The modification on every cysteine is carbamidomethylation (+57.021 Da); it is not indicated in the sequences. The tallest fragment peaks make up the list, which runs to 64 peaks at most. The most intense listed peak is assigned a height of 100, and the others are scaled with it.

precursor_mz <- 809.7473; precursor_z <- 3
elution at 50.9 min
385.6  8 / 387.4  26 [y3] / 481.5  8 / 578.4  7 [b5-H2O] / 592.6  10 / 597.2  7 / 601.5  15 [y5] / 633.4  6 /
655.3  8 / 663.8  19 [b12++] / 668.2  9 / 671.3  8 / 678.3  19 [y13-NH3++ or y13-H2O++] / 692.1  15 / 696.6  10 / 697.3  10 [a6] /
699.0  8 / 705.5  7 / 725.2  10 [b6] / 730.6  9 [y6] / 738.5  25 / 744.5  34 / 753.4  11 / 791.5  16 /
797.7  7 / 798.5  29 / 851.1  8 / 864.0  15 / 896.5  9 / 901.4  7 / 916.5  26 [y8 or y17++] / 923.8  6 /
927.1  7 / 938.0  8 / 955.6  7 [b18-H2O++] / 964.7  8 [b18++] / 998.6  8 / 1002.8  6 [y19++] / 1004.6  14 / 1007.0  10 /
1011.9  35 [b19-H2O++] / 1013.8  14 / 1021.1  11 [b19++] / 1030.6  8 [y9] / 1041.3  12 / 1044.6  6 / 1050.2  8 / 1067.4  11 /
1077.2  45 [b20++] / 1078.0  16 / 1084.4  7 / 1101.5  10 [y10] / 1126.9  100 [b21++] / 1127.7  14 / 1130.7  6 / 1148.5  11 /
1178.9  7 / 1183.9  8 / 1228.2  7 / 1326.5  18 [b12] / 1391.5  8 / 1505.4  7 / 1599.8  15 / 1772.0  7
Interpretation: IYFTAEAVCTAVANGEETLLVR - 0.90
Error: +2.0 ppm | Backbone bonds with an ion: 10 of 21 | Order taken from the database: I1-F3, T4-E6, A7-V12, N14-E16

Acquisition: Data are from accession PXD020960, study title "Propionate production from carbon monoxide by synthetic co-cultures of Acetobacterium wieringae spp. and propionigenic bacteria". The study's record names Acetobacterium wieringae and Anaerotignum neopropionicum DSM 3847. Sample conditions: strain: Acetobacterium wieringae strain JM + Anaerotignum neopropionicum DSM 3847; material: cell pellet; treatment: carbon monoxide with 20 mM acetate; medium: basal medium with 1 mM formate, 0.1 g/L yeast extract, 20 mM acetate, CO/N2/CO2 (50:30:20) headspace; time: day 4; extract: SDS lysate, in-gel trypsin digest; fraction: gel slice 1. Enzymatic digestion was performed using trypsin. Instrument used: LTQ Orbitrap. Fragmentation used: CID. Low-resolution MS/MS; allow 0.5 m/z on fragment masses.